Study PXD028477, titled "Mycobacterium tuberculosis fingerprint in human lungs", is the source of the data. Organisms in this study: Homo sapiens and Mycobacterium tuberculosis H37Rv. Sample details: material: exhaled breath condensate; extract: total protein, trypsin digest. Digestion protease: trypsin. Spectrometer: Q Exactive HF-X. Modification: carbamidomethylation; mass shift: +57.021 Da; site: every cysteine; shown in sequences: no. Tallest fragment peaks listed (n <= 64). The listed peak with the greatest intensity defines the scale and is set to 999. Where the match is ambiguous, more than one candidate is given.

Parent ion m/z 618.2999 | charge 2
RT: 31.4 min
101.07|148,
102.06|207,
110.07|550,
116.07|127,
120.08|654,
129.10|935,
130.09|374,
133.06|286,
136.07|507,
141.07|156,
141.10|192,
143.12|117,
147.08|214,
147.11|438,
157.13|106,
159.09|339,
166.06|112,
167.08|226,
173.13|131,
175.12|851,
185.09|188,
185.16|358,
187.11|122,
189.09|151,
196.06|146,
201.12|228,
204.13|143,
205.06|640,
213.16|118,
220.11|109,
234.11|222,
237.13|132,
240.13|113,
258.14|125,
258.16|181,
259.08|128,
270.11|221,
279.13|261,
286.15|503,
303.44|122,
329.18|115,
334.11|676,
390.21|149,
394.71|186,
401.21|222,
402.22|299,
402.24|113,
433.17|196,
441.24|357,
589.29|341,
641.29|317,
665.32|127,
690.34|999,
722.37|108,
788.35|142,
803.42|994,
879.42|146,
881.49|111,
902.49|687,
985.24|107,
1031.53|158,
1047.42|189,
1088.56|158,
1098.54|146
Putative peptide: M[Oxidation]GEVLTGELDR - near certain
Calculated monoisotopic mass: 1234.5864 Da
Precursor mass error: -0.9 ppm
Intensity explained: 37%
Taxon: Mycobacterium tuberculosis
Neutral mass: 1234.585 Da
Peak assignments:
102.06 → imm E
141.07 → b2-CH4SO
175.12 → y1
205.06 → b2
270.11 → b3-CH4SO
334.11 → b3
402.22 → y7 2+
433.17 → b4
589.29 → y5
690.34 → y6
803.42 → y7
902.49 → y8
1031.53 → y9
1088.56 → y10